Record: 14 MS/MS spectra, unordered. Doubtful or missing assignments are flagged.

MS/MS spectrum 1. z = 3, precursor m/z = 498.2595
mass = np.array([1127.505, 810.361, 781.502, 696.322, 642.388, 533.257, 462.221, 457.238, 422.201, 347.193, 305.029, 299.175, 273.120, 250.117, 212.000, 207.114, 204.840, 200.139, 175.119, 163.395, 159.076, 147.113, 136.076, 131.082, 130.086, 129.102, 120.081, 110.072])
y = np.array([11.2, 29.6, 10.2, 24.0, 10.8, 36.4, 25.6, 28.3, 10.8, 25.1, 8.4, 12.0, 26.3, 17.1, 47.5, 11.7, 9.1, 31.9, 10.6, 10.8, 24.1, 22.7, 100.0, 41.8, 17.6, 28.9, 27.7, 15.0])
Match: SANIALINYADGE[Methyl]K
Confidence: probable
PTMs: methylation on E13; Precursor mass error: -0.2 ppm; Backbone bonds with an ion: 9 of 13
Matched peaks:
136.076	immonium Y
131.082	a2
533.257	y5
810.361	y7
129.102	y1-H2O
457.238	b5
273.120	b3
462.221	y4
347.193	y3
159.076	b2
696.322	y6
147.113	y1
130.086	y1-NH3

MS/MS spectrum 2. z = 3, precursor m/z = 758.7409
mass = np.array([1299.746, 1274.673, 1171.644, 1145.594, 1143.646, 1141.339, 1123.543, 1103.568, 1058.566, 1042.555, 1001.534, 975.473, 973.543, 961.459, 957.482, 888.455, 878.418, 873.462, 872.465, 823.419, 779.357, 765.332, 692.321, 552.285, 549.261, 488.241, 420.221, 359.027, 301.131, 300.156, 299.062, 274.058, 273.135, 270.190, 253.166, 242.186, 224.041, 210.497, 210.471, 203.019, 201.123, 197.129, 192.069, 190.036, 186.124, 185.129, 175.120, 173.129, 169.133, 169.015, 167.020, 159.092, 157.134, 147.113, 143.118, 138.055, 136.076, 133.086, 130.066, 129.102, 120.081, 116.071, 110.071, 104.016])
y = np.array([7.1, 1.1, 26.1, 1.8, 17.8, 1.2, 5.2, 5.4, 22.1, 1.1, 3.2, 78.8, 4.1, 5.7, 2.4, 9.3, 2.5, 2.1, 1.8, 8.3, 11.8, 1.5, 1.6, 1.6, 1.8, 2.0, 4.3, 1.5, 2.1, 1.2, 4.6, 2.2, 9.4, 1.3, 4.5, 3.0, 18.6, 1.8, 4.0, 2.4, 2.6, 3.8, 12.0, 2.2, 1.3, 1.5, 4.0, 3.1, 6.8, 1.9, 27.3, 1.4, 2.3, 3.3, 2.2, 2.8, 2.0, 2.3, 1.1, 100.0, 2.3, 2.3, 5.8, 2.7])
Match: IRFPETSGIGIKPVSE[Methyl]EGTSR
Confidence: probable
PTMs: methylation on E16; Precursor mass error: -0.3 ppm; Backbone bonds with an ion: 12 of 20
Matched peaks:
975.473	y9
1171.644	b11
1058.566	b10
1143.646	a11
779.357	y7
888.455	b8
1299.746	b12
1103.568	y10
253.166	b2-NH3
420.221	y4
973.543	a9
175.120	y1
1001.534	b9
878.418	y8
957.482	y9-H2O
120.081	immonium F
488.241	y9++
549.261	y5
552.285	y10++
692.321	y6
270.190	b2

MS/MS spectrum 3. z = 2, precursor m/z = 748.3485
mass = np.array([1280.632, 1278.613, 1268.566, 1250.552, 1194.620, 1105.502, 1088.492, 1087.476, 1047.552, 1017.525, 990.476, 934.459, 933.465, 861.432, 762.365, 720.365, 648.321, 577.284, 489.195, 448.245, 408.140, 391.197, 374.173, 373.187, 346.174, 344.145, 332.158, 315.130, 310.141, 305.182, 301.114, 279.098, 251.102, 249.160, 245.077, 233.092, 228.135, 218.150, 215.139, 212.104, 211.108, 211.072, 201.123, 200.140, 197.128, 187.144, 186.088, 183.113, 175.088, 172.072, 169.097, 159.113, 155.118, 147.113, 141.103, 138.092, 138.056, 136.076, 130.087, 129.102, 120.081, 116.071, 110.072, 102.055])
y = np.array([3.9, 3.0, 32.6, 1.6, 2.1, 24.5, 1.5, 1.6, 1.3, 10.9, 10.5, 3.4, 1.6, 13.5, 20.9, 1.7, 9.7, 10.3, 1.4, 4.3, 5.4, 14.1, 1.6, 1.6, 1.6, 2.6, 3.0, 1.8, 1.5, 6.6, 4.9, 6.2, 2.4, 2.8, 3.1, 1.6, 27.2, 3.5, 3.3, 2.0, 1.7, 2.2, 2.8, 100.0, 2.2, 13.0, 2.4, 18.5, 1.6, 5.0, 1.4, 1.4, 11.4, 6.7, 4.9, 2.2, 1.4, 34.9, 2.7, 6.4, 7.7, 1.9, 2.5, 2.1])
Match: unassigned

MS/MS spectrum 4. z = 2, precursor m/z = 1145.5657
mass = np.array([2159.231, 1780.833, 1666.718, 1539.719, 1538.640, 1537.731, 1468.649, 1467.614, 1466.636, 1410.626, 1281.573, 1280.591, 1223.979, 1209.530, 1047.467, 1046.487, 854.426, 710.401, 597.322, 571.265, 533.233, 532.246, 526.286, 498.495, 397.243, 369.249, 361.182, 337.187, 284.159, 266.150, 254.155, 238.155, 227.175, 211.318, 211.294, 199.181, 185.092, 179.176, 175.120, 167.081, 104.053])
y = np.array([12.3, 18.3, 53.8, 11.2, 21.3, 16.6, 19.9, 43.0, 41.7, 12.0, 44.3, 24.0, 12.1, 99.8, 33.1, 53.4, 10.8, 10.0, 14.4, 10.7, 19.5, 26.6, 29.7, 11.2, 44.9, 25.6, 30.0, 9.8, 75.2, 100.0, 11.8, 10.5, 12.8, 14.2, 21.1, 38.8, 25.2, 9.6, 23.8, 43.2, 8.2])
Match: LIPSVLEAGEAYGETNIGNGER isolated at M+1
Confidence: outside chance
Matched peaks:
266.150	internal PSV-H2O
1209.530	y11
284.159	internal PSV
1666.718	y16
1046.487	y10
397.243	internal IPSV
1466.636	y14
199.181	a2
361.182	y3
526.286	internal PSVLE
532.246	y5
1280.591	y12
175.120	y1
597.322	internal PSVLEA
227.175	b2

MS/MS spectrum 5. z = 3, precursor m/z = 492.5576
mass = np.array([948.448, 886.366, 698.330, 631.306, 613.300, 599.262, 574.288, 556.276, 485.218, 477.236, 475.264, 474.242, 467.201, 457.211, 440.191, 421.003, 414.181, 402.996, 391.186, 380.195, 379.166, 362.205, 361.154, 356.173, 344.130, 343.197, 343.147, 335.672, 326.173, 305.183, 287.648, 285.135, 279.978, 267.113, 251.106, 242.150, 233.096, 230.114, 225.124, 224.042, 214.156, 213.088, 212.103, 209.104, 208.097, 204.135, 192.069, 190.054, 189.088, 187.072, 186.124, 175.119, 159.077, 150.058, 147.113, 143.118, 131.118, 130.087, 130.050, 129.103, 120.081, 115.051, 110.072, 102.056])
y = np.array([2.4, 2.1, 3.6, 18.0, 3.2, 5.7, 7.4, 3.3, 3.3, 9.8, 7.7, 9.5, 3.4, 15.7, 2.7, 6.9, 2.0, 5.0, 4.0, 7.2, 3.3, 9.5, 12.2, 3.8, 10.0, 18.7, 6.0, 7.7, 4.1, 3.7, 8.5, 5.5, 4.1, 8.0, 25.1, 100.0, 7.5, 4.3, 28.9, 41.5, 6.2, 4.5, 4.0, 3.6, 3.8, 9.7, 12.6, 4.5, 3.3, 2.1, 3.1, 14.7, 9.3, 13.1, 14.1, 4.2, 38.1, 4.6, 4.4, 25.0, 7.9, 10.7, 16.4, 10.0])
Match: GGEFHAVM[Oxidation]GPN[Deamidated]GTGK
Confidence: secure
PTMs: oxidation on M8 and deamidation on N11; Precursor mass error: -0.1 ppm; Backbone bonds with an ion: 11 of 14
Matched peaks:
129.103	y1-H2O
631.306	y7
110.072	immonium H
147.113	y1
115.051	b2
102.056	immonium E
477.236	y5
204.135	y2
362.205	y4
287.648	y6++
120.081	immonium F
574.288	y6
599.262	b6
130.087	y1-NH3
230.114	y5-H2O++
356.173	internal FHA
305.183	y3
698.330	b7
556.276	y6-H2O
485.218	internal EFHA
613.300	y7-H2O
186.124	y2-H2O
948.448	y10
414.181	b8-H2O++

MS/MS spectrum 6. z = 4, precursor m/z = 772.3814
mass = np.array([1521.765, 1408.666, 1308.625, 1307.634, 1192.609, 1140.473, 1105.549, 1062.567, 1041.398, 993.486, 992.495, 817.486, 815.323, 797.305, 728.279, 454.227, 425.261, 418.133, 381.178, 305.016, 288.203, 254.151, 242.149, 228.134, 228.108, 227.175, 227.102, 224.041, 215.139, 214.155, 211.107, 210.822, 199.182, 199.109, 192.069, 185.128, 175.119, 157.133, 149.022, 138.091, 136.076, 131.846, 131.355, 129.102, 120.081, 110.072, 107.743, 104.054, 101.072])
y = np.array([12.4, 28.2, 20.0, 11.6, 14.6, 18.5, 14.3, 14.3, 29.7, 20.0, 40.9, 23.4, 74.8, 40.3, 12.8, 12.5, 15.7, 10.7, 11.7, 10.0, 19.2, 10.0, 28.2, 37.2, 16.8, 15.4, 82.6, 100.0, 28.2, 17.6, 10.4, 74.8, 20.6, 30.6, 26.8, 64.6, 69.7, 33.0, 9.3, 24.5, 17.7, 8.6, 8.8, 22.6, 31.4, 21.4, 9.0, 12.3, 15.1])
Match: THESDTGSPEVQIAILTDSIN[Ammonia-loss]NLNEHLR
Confidence: outside chance
Other contenders: THESDTGSPEVQIAILTDSINN[Ammonia-loss]LNEHLR [outside chance]; THESDTGSPEVQIAILTDSINNLN[Ammonia-loss]EHLR [outside chance]
Localization is not certain.
Matched peaks under the best match:
815.323	b8
175.119	y1
992.495	y8
797.305	b8-H2O
1041.398	b10
1408.666	y12
110.072	immonium H
288.203	y2
1140.473	b11
425.261	y3
101.072	immonium Q
1192.609	y10
728.279	b7
454.227	internal PEVQ
1521.765	y13
1307.634	y11

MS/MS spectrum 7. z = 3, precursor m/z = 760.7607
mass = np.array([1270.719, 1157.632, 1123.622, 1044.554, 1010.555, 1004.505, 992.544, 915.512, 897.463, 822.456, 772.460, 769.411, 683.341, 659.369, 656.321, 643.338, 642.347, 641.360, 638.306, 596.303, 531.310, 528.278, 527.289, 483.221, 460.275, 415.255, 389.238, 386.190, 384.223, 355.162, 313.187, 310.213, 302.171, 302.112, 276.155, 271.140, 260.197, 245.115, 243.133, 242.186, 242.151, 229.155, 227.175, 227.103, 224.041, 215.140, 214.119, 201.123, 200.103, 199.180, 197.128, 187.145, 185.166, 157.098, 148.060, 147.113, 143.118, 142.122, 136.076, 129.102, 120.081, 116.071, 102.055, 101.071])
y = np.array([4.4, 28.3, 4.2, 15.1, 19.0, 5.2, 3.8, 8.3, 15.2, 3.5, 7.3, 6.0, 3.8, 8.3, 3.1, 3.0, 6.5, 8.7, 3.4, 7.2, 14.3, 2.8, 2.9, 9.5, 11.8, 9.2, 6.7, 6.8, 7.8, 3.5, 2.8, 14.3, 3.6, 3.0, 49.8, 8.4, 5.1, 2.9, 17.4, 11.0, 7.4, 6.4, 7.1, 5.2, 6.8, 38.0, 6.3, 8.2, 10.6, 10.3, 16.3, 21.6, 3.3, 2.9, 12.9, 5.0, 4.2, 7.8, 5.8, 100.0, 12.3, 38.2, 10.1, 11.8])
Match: ITLSPEGAQLLLEE[Methyl]IQAALKE
Confidence: probable
PTMs: methylation on E14; Precursor mass error: -0.9 ppm; Backbone bonds with an ion: 16 of 20
Matched peaks:
276.155	y2
215.140	b2
1157.632	y10
187.145	a2
1010.555	b10
243.133	internal LE
197.128	b2-H2O
897.463	b9
1044.554	y9
531.310	y5
310.213	b3-H2O
148.060	y1
101.071	immonium Q
460.275	y4
242.186	internal LK
200.103	internal AQ
199.180	internal LL-CO
102.055	immonium E
483.221	internal PEGAQ
415.255	b4
641.360	b6
271.140	internal QAA
915.512	y8
659.369	y6
201.123	internal LS
384.223	internal IQAA
242.151	internal QL
772.460	y7
596.303	internal PEGAQL
227.175	internal LL
386.190	internal LEE[Methyl]
389.238	y3
642.347	y6-NH3
769.411	b8
227.103	internal PE
1270.719	y11
1123.622	b11
992.544	b10-H2O
302.171	internal TLS
355.162	internal PEGA
313.187	internal AQL

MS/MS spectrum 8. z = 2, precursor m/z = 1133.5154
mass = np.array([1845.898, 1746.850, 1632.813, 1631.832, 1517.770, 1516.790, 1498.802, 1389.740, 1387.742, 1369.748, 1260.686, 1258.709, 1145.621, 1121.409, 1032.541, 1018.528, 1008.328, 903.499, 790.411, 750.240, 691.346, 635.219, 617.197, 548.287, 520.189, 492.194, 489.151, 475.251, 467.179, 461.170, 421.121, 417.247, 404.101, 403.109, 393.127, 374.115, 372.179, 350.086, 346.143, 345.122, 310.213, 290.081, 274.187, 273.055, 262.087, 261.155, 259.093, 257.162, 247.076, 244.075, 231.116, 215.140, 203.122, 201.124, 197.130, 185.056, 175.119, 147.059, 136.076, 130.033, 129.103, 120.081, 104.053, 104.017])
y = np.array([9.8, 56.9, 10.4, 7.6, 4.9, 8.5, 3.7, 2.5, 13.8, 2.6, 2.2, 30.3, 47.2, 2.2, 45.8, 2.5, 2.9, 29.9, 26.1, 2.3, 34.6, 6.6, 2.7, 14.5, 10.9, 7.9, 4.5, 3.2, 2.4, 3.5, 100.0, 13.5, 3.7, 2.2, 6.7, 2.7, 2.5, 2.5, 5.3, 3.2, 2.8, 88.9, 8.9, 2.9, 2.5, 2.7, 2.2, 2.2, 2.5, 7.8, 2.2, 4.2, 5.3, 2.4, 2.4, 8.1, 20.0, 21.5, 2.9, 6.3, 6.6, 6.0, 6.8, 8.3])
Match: C[+71.0371]DMVDDEELLELVE[+14.0157]ME[+14.0157]VR
Confidence: uncertain
Matched peaks:
421.121	b3
290.081	b2
1746.850	y14
1145.621	y9
1032.541	y8
691.346	y5
1258.709	y10
903.499	y7
790.411	y6
147.059	a1
175.119	y1
548.287	y4
1387.742	y11
417.247	y3
520.189	b4
1845.898	y15
274.187	y2
1516.790	y12
492.194	a4
1631.832	y13
104.053	immonium M
393.127	a3
635.219	b5
203.122	internal MV-CO
346.143	internal DMV
461.170	internal DMVD
1008.328	b8
1369.748	y11-H2O
262.087	a2
247.076	internal DM
372.179	internal EEL
750.240	b6
259.093	internal EE
257.162	y2-NH3
403.109	b3-H2O
1121.409	b9
231.116	internal MV

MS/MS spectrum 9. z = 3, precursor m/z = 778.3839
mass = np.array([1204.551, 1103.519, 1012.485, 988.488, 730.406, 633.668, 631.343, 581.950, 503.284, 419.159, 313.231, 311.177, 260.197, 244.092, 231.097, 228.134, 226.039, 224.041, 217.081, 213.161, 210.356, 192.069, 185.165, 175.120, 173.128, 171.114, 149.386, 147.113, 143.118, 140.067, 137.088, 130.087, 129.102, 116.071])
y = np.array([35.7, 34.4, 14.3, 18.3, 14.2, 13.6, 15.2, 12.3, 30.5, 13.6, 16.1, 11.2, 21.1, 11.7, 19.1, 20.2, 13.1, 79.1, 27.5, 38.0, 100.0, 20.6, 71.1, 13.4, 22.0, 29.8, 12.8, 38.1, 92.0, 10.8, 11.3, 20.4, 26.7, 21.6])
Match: GLGIEKDDTTVTDE[Methyl]DVQNELK
Confidence: uncertain
Other contenders: GLGIEKDDTTVTDED[Methyl]VQNELK [outside chance]
Localization is not certain.
Matched peaks under the best match:
143.118	a2
147.113	y1
1204.551	y10
1103.519	y9
503.284	y4
171.114	b2
217.081	internal DT
129.102	y1-H2O
260.197	y2
130.087	y1-NH3
228.134	b3
988.488	y8
631.343	y5
1012.485	b10-H2O
730.406	y6
244.092	internal NE

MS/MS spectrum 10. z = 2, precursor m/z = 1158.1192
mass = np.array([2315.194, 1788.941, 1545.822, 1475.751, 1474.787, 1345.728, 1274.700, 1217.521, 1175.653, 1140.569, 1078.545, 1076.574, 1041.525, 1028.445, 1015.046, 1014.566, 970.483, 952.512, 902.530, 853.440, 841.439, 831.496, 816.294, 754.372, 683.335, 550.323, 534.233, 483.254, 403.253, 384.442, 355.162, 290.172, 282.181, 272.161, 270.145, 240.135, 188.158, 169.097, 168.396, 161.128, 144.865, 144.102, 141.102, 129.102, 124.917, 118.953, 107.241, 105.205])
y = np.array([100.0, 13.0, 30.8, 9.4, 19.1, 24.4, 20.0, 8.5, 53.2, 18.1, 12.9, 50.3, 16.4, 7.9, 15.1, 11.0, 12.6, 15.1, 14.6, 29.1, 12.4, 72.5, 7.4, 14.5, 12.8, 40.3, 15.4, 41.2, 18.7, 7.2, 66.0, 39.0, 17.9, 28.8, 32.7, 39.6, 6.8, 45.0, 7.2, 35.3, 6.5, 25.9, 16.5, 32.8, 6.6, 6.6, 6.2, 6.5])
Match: SSIPAADKAEAVVC[+71.0371]APALFLE[+14.0157]K
Confidence: uncertain
Matched peaks:
831.496	y7
355.162	internal PAAD
1175.653	y10
1076.574	y9
169.097	internal PA
483.254	internal PAADK
550.323	y4
240.135	internal PAA
290.172	y2
129.102	y1-H2O
270.145	b3-H2O
1545.822	y14
272.161	y2-H2O
1345.728	y12
1274.700	y11
1474.787	y13
403.253	y3
1140.569	b12
282.181	internal IPA
141.102	internal PA-CO
1041.525	b11
902.530	y8
1788.941	y16
970.483	b10
841.439	b9

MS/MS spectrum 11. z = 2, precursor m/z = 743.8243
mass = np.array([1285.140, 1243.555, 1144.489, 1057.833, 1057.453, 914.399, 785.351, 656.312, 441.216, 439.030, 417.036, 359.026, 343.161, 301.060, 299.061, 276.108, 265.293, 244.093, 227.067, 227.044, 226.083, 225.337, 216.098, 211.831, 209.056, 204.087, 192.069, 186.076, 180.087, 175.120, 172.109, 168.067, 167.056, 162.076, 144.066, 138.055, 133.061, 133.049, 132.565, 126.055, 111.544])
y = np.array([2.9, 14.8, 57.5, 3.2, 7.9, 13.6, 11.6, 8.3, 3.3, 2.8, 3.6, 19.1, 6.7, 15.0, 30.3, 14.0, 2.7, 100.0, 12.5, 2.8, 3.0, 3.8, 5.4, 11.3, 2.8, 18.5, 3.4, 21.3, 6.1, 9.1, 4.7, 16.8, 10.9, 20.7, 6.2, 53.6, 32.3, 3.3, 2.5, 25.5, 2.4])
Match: DQVSE[Methyl]EETNHER
Confidence: probable
PTMs: methylation on E5; Precursor mass error: +0.6 ppm; Backbone bonds with an ion: 8 of 11
Matched peaks:
244.093	b2
1144.489	y9
1243.555	y10
914.399	y7
227.067	b2-NH3
785.351	y6
175.120	y1
656.312	y5
1057.453	y8
343.161	b3
216.098	a2
441.216	y3
226.083	b2-H2O

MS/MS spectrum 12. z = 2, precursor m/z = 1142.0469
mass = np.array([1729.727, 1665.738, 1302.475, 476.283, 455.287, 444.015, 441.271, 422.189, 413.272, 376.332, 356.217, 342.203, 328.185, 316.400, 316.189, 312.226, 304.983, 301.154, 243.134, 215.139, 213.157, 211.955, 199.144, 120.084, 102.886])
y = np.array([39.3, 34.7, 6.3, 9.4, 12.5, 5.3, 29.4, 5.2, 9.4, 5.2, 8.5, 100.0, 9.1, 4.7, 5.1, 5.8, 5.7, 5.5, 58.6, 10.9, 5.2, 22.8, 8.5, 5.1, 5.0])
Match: VE[Methyl]VVIPEEYM[Oxidation]GDIMGDITSR
Confidence: outside chance
Other contenders: VE[Methyl]VVIPEEYMGDIM[Oxidation]GDITSR [outside chance]
Localization is not certain.
Matched peaks under the best match:
342.203	b3
243.134	b2
1729.727	y15
1665.738	y15-CH4SO
441.271	b4
455.287	internal E[Methyl]VVI
215.139	a2
476.283	y4
199.144	internal VV
312.226	internal VVI

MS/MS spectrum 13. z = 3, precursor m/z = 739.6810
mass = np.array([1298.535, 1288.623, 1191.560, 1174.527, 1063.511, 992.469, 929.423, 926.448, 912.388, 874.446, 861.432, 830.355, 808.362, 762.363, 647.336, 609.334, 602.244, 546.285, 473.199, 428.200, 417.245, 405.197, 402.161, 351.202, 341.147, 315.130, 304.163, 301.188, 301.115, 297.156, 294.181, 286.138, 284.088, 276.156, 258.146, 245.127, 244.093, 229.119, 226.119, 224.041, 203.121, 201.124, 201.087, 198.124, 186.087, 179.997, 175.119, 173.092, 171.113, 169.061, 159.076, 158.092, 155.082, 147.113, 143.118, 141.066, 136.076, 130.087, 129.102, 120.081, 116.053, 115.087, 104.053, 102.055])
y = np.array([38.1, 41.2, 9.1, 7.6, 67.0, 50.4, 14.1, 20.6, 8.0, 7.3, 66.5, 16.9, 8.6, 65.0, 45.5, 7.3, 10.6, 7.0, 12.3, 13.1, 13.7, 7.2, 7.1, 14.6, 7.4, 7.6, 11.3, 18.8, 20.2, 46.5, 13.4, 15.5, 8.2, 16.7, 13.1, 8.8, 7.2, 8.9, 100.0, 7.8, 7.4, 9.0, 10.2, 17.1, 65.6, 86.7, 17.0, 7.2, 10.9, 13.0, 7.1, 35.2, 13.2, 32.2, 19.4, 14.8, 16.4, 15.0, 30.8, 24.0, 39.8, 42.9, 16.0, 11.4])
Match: not identified

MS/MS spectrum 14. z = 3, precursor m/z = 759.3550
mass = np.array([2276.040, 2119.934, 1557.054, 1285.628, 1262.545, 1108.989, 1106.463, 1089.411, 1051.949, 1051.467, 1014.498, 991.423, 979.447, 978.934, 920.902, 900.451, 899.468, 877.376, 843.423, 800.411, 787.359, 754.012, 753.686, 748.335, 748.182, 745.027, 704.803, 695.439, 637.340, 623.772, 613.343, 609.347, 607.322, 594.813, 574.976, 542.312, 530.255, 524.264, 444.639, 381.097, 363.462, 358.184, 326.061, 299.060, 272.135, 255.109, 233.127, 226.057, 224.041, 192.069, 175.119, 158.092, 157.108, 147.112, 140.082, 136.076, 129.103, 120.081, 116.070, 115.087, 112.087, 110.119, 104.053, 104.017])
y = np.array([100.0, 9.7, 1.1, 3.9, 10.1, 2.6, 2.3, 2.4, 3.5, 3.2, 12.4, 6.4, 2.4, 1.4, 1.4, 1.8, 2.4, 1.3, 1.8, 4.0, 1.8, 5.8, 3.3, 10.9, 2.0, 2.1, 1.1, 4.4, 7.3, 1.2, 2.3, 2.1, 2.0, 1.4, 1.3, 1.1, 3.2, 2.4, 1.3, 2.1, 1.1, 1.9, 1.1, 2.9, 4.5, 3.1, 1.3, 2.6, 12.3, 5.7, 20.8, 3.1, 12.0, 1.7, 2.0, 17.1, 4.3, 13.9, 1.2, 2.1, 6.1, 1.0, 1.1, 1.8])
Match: RYGFIYVDRDNEGNGTFN[Ammonia-loss]R
Confidence: uncertain
Other contenders: RYGFIYVDRDNEGN[Ammonia-loss]GTFNR [outside chance]
Localization is not certain.
Matched peaks under the best match:
2276.040	precursor
175.119	y1
136.076	immonium Y
120.081	immonium F
1014.498	b8
157.108	y1-H2O
748.335	y7
1262.545	y11
2119.934	y18
637.340	b5
991.423	y9
112.087	immonium R-NH3
272.135	y2
800.411	b6
1285.628	b10
1051.949	y18-NH3++
753.686	precursor-NH3+++
1051.467	b18++
158.092	y1-NH3
255.109	y2-NH3
899.468	b7
1089.411	y10-NH3
524.264	b4
1106.463	y10
609.347	a5
920.902	b16-NH3++
978.934	y17++
877.376	y8

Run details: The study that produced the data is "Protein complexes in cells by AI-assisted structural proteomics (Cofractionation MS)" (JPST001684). Species sampled: Bacillus subtilis subsp. subtilis str. 168. Proteolysis was carried out with trypsin. Recorded on Q Exactive.